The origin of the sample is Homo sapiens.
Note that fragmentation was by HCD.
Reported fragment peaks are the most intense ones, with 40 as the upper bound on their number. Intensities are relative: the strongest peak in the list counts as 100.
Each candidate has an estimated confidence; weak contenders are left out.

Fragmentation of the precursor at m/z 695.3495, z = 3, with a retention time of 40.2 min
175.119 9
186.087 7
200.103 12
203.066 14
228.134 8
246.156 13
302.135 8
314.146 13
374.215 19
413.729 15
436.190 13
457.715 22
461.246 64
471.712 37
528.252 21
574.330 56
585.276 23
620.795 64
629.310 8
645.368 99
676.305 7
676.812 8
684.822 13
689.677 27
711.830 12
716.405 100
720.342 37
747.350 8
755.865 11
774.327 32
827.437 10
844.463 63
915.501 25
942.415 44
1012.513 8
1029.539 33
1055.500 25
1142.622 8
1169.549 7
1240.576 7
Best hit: SDVDKDNPALNAQAALSQAR (confidence 99%)
Modifications: none; Chemical formula: C85H142N28O33; Theoretical neutral mass: 2083.0294 Da; Mass error: -1.3 ppm; Share of listed intensity explained: 97%; Bonds covered: 15 of 19; Source protein: Protein ZNRD2 (ZNRD2, O60232); Residues: 78-97; Species: Homo sapiens
Peak assignments:
y1	175.119
y2	246.156
y3	374.215
y4	461.246
y5	574.330
y6	645.368
y7	716.405
y8	844.463
y9	915.501
y10	1029.539
y11	1142.622
b2	203.066
b3	302.135
b7	774.327
b8^2+	436.190
b9	942.415
b9^2+	471.712
b10	1055.500
b10^2+	528.252
b11	1169.549
b11^2+	585.276
b12	1240.576
b12^2+	620.795
b13^2+	684.822
b14^2+	720.342
b15^2+	755.865
y8-17	827.437
y8-18^2+	413.729
y10-17	1012.513
b13-17^2+	676.305
b14-17^2+	711.830
b15-17^2+	747.350
p-17^3+	689.677
internal NA	186.087
internal AQ	200.103
internal LN	228.134
internal NAQ	314.146
b13-17^2+ M+1	676.812